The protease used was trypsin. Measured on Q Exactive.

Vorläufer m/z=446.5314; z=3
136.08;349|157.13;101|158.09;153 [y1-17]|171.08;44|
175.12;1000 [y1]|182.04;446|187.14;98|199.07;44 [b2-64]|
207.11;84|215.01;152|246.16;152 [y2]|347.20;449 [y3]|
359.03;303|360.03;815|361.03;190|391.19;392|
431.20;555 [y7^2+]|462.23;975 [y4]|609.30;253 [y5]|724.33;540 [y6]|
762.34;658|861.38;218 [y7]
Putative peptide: DM(ox)TIHDFDTAR (prob. 99%)
Modifications: oxidation on M2
Monoisotopic mass: 1336.5718 Da
Intensity explained: 54%
Measured neutral mass: 1336.572 Da